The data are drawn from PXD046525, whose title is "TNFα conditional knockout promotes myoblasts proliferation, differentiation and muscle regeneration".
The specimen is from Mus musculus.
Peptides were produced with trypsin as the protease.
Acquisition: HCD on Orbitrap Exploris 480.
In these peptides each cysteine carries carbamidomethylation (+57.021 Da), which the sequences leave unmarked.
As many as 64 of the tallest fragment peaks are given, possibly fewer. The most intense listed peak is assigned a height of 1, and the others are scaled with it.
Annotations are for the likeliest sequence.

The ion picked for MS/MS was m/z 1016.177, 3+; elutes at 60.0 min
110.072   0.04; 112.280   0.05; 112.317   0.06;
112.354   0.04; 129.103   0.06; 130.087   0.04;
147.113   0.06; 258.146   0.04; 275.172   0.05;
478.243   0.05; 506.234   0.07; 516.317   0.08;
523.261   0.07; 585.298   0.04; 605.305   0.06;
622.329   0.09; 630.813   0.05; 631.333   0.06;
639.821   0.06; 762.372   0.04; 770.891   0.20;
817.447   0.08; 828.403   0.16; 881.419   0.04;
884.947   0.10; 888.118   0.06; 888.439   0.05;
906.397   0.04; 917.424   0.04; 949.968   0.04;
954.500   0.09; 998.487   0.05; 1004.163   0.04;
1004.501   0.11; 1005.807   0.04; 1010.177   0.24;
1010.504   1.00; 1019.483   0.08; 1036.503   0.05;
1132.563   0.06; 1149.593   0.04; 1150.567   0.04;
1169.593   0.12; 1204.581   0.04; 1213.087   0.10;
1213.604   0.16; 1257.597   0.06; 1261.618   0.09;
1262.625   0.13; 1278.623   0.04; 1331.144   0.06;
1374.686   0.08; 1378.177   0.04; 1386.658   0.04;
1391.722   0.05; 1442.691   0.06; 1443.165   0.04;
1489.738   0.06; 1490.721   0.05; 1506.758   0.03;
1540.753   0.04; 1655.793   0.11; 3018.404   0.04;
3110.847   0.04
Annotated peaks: 147.11: y1; 275.17: y2; 516.32: y4; 631.33: y5; 817.45: y7; 954.50: y8; 1169.59: y10; 585.30: y10^2+; 1540.75: y14; 770.89: y14^2+; 1655.79: y15; 828.40: y15^2+; 884.95: y16^2+; 1213.09: y22^2+; 1262.63: y23^2+; 1331.14: y24^2+; 523.26: b5; 622.33: b6; 1036.50: b10; 1149.59: b11; 1278.62: b12; 639.82: b12^2+; 1391.72: b13; 1506.76: b14; 1386.66: b26^2+; 129.10: y1-H2O; 130.09: y1-NH3; 258.15: y2-NH3; 762.37: y14-NH3^2+; 1204.58: y22-NH3^2+; 506.23: b5-NH3; 605.31: b6-NH3; 906.40: b9-NH3; 1019.48: b10-NH3; 1132.56: b11-NH3; 1261.62: b12-NH3; 630.81: b12-H2O^2+; 1374.69: b13-NH3; 1489.74: b14-NH3; 881.42: b17-NH3^2+; 1257.60: b24-NH3^2+; 1378.18: b26-NH3^2+; 1010.18: p-H2O^3+; 1010.50: p-NH3^3+; 110.07: H immonium
Candidate: QGSLHVGDEILEIN(+0.98)GTNVTNHSVDQLQK (confidence 0.99)
Calculated mass: 3045.5003 Da; Matched intensity: 80%; Backbone bonds with an ion: 15 of 27; Protein's organism: Mus musculus; Stretches of unproven order: Q1-L4, G7-I10, G15-V18, T19-N20, S22-V23, Q25-L26